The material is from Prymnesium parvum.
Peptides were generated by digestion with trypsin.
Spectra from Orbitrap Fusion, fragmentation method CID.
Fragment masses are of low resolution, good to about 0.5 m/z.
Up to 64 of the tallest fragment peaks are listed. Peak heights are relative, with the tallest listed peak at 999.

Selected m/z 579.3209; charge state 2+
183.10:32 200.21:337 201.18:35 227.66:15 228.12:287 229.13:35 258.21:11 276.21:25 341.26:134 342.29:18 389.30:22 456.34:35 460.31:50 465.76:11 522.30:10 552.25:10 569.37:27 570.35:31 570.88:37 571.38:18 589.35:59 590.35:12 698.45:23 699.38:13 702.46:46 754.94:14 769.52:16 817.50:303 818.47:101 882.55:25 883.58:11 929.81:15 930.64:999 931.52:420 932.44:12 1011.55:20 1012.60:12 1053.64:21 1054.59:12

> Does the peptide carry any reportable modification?
None.

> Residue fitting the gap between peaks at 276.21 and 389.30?
They sit 113.09 apart, and that matches leucine or isoleucine (L/I) (residue mass 113.08).

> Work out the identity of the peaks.
276.21 (y(2)), 389.30 (y(3)), 460.31 (y(4)), 589.35 (y(5)), 702.46 (y(6)), 817.50 (y(7)), 930.64 (y(8)), 228.12 (b(2)), 341.26 (b(3)), 456.34 (b(4)), 569.37 (b(5)), 698.45 (b(6)), 882.55 (b(8)), 1011.55 (b(9)), 200.21 (a(2)), 570.35 (prec-H2O++), 590.35 (y(5) iso1), 699.38 (b(6) iso1), 818.47 (y(7) iso1), 883.58 (b(8) iso1), 931.52 (y(8) iso1), 1012.60 (b(9) iso1)

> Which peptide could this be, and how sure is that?
- NIIDLEALEK [99%]

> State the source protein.
UDP-glucose 6-dehydrogenase (AB1Y20_001704, A0AB34K8I3), residues 444 to 453.

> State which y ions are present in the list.
y2, y3, y4, y5, y6, y7 and y8.

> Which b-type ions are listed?
b2, b3, b4, b5, b6, b8 and b9.

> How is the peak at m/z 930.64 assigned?
That's y(8) at m/z 930.64, in other words the last 8 residues (IDLEALEK), charge 1+.